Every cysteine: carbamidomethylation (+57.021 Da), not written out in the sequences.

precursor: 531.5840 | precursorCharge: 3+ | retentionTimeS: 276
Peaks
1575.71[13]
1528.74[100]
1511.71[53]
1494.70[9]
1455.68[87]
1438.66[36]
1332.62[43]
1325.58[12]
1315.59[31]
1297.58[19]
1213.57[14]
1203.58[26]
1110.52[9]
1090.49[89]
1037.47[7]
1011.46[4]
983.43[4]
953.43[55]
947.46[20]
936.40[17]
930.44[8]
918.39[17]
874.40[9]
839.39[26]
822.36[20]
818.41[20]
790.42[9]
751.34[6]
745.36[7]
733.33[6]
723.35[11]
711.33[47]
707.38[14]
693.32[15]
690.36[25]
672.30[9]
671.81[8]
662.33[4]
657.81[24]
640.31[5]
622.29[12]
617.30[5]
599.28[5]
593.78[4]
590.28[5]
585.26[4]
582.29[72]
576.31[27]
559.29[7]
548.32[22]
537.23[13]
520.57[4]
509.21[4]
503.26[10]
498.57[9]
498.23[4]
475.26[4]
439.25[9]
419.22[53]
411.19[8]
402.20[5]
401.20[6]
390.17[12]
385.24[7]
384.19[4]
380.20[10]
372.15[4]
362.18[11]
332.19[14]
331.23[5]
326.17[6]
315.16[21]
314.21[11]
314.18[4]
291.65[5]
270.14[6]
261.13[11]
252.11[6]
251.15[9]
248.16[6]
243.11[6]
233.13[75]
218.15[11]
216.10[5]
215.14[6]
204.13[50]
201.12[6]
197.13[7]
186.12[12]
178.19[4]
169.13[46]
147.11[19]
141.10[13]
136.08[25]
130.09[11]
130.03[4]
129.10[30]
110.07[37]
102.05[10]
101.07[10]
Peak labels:
147.11,y1+
204.13,y2+
332.19,y3+
419.22,y4+
582.29,y5+
291.65,y5++
711.33,y6+
839.39,y7+
953.43,y8+
1090.49,y9+
1203.58,y10+
1332.62,y11+
723.35,y12++
261.13,b2+
390.17,b3+
640.31,b5+
1011.46,b8+
129.10,y1-H2O+
130.09,y1-NH3+
186.12,y2-H2O+
315.16,y3-NH3+
402.20,y4-NH3+
693.32,y6-H2O+
822.36,y7-NH3+
411.19,y7-H2O++
936.40,y8-NH3+
537.23,y9-NH3++
593.78,y10-NH3++
1315.59,y11-NH3+
657.81,y11-H2O++
197.13,b2-CH4SO+
326.17,b3-CH4SO+
439.25,b4-CH4SO+
576.31,b5-CH4SO+
690.36,b6-CH4SO+
818.41,b7-CH4SO+
947.46,b8-CH4SO+
1110.52,b9-CH4SO+
233.13,a2+
216.10,int. SQ
243.11,int. NQ
251.15,int. LH
252.11,int. HN
372.15,int. NQE
509.21,int. HNQE
101.07,Q immonium
102.05,E immonium
110.07,H immonium
136.08,Y immonium
ID: M(ox)IELHNQEYSQGK
Confidence: 99%
Theoretical neutral mass: 1591.7301 Da
Intensity explained: 60%
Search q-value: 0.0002
Neutral mass: 1591.730 Da

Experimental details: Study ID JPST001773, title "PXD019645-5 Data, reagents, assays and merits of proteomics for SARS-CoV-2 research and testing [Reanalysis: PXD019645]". Proteins were subjected to digestion with trypsin. The data come from Orbitrap Fusion Lumos.